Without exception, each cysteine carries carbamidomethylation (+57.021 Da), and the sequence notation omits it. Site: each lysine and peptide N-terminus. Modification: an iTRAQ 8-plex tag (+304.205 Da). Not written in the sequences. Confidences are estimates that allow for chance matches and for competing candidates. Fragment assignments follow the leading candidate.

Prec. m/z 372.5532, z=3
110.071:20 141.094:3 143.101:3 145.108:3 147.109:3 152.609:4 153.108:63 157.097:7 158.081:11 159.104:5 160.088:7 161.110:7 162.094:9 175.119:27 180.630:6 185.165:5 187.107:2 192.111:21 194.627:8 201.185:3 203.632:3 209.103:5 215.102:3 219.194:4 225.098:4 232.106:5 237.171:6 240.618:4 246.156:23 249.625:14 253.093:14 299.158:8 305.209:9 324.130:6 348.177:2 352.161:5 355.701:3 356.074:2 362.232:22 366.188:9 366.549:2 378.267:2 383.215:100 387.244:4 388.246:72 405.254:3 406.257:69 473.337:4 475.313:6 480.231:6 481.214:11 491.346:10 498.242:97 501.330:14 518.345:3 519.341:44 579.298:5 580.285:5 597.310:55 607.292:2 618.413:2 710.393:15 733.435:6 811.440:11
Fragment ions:
y3	383.22
y4	498.24
b1	406.26
y5	597.31
b2	519.34
y1	175.12
y2	246.16
y3++	192.11
Imm-H	110.07
y6	710.39
y4++	249.63
b2-H2O	501.33
int DH	253.09
y4-NH3	481.21
a2	491.35
y3-NH3	366.19
y5++	299.16
y4-H2O	480.23
int DHA	324.13
b4	733.44
int HA	209.10
y5-H2O	579.30
int VDH	352.16
y5-NH3	580.29
y4-H2O++	240.62
int DH-CO	225.10
y6++	355.70
int VD	215.10
a1	378.27
int VD-CO	187.11
b3	618.41
parent-H2O+++	366.55
Peptide candidates:
1) TLVDHAR: 99%
Modified residues: only the fixed ones
Formula: C41[13C]7H82N15[15N]O14
Mass error: -2.1 ppm
Intensity explained: 67%
Source protein: Uncharacterized protein (PTTT1_LOCUS7351, A0A8J9S3F7)
Organism: Phaeodactylum tricornutum

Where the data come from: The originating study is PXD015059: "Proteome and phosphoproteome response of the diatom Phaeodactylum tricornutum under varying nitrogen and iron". Taxon: Phaeodactylum tricornutum. Recorded for this sample: material: cells. Digestion of the proteins employed trypsin. Recorded on LTQ Orbitrap Velos.